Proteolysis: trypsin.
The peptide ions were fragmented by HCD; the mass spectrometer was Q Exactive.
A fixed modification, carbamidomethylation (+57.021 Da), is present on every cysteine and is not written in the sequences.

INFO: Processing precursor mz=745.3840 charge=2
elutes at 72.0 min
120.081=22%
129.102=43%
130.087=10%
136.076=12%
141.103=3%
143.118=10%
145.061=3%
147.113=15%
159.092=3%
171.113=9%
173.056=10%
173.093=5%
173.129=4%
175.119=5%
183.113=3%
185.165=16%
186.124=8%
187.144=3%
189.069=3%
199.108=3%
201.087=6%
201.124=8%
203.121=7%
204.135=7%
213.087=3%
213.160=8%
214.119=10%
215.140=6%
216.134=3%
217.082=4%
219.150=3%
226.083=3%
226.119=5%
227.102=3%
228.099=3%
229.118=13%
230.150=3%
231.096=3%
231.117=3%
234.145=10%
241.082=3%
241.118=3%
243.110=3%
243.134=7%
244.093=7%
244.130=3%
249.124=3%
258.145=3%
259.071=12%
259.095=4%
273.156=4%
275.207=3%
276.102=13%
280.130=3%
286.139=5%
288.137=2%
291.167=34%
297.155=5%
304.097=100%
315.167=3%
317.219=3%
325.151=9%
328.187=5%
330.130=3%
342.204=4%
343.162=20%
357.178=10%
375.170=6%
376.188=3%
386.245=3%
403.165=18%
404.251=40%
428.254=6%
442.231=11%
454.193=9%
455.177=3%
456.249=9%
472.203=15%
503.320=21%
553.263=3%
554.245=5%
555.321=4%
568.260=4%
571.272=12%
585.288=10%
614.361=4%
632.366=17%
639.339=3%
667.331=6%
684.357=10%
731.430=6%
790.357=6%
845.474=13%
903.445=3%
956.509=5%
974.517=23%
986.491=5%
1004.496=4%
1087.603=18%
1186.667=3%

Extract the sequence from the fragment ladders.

Precursor (2+) at m/z 745.3840: neutral mass 1488.753 Da.

y-ion ladder, read starting at the C-terminus, from H2O plus a proton (19.018):
y1 147.113: +128.095 = K
y2 234.145: +87.032 = S
y3 291.167: +57.022 = G
y4 404.251: +113.084 = L/I
y5 503.320: +99.069 = V
y6 632.366: +129.046 = E
y7 731.430: +99.064 = V
y8 845.474: +114.044 = N
y9 974.517: +129.043 = E
y10 1087.603: +113.086 = L/I
y11 1186.667: +99.064 = V
Difference between MH+ and the last y ion: 303.09 = residues not identified by this step

b ladder from the N-terminus, baseline proton = 1.007:
b2 173.056: +172.049 = perhaps D + G (order unknown)
b3 304.097: +131.041 = M
b4 403.165: +99.068 = V

Sequence with mass gaps: (172.049 Da)MVLENVEVLGSK. Leu and Ile weigh the same, so both are written L.

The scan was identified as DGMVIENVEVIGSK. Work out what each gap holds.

DG accounts for the 172.049 gap (calc. 172.048).
Total: 1488.749 Da calculated, 1488.753 Da from the precursor.

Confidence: 99%
Peaks accounted for:
304.097: b3
129.102: y1-H2O
404.251: y4
291.167: y3
974.517: y9
503.320: y5
343.162: internal ENV
403.165: b4
1087.603: y10
632.366: y6
185.165: internal VI-CO
147.113: y1
472.203: internal ENVE
276.102: a3
229.118: internal VE
845.474: y8
442.231: internal NVEV
357.178: internal IEN
173.056: b2
130.087: y1-NH3
214.119: internal NV
234.145: y2
143.118: internal IG-CO
325.151: internal ENV-H2O
171.113: internal IG
456.249: internal VIEN
201.124: internal VE-CO
213.160: internal VI
186.124: internal NV-CO
244.093: internal EN
203.121: internal MV-CO
243.134: internal IE
375.170: a4
215.140: internal IE-CO
731.430: y7
328.187: internal VEV
956.509: y9-H2O
273.156: y3-H2O
342.204: internal VIE
231.117: internal MV
1186.667: y11
226.083: internal EN-H2O
216.134: y2-H2O
189.069: internal GM
386.245: y4-H2O
258.145: internal IGS
145.061: a2
288.137: internal GMV